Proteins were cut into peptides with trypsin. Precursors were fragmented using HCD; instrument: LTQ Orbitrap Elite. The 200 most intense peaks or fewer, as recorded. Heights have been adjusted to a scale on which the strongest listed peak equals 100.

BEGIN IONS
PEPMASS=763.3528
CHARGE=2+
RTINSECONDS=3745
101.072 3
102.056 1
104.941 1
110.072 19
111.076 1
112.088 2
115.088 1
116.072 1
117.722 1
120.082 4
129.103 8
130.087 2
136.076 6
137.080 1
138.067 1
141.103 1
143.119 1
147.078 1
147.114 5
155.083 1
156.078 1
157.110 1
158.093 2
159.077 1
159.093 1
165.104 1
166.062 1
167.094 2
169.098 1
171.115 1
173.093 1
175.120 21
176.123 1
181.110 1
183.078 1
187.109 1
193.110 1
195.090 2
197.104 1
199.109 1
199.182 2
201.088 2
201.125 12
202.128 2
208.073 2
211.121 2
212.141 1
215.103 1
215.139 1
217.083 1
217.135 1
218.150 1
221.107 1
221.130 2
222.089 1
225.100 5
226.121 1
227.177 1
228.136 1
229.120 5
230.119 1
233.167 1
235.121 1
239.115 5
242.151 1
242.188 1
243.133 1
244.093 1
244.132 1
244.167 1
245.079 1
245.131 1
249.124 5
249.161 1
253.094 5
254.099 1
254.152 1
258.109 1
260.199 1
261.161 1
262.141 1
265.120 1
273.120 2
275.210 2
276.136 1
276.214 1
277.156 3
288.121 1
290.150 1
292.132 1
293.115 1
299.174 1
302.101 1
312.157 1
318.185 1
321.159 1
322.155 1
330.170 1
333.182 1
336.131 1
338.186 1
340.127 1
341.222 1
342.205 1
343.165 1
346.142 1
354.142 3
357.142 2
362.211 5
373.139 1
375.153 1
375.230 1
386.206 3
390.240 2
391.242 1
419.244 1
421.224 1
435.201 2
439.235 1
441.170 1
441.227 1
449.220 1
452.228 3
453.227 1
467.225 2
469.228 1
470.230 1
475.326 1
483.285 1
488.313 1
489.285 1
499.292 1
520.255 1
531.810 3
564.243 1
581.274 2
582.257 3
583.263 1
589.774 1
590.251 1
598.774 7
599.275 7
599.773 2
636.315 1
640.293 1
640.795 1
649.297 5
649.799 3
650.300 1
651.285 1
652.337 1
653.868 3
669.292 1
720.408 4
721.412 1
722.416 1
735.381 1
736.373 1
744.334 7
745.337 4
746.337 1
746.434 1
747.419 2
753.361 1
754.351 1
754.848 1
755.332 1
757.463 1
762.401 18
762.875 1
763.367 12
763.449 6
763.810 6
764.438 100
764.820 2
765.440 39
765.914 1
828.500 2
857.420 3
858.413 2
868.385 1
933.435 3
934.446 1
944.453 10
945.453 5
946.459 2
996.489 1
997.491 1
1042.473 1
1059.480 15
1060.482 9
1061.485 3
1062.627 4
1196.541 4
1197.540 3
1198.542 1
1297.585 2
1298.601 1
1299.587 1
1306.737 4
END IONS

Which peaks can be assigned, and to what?
y1 +R at 175.120, y2 +Y at 338.186, y3 +N at 452.228, y4 +E at 581.274, y5 +Y at 744.334, y6 +I at 857.420, y7 +S at 944.453, y8 +D at 1059.480, y9 +H at 1196.541, y9^2+ at 598.774, y10 +T at 1297.585, y10^2+ at 649.297, b2 +DI at 229.120, b3 +T at 330.170, b4 +H at 467.225, b5 +D at 582.257, b6 +S at 669.292, y1-H2O at 157.110, y1-NH3 at 158.093, y2-NH3 at 321.159, y3-NH3 at 435.201, y9-H2O^2+ at 589.774, y10-H2O^2+ at 640.293, b3-H2O at 312.157, b4-H2O at 449.220, b5-H2O at 564.243, a2 at 201.125, a4 at 439.235, prec-H2O^2+ at 754.351, internal TH-CO at 211.121, internal IT at 215.139, internal TH-H2O at 221.107, internal HD-CO at 225.100, internal TH at 239.115, internal EN at 244.093, internal IY-CO at 249.161, internal HD at 253.094, internal YE-CO at 265.120, internal IY at 277.156, internal YE at 293.115, internal THD-H2O at 336.131, internal HDS at 340.127, internal THD at 354.142, imm. E at 102.056, imm. H at 110.072, imm. R-NH3 at 112.088, imm. Y at 136.076, imm. H isotope at 111.076, imm. Y isotope at 137.080, y1 isotope at 176.123, a2 isotope at 202.128, internal HD isotope at 254.099, b5 isotope at 583.263, y9^2+ isotope at 599.275, y9^2+ 2nd isotope at 599.773, y10-H2O^2+ isotope at 640.795, y10^2+ isotope at 649.799, y10^2+ 2nd isotope at 650.300, y5 isotope at 745.337, y5 2nd isotope at 746.337, prec-H2O^2+ isotope at 754.848, y7 isotope at 945.453, y7 2nd isotope at 946.459, y8 isotope at 1060.482, y8 2nd isotope at 1061.485, y9 isotope at 1197.540, y9 2nd isotope at 1198.542

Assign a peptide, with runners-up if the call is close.
DITHDSIYENYR (very strong)

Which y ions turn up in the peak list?
y1, y2, y3, y4, y5, y6, y7, y8, y9 and y10.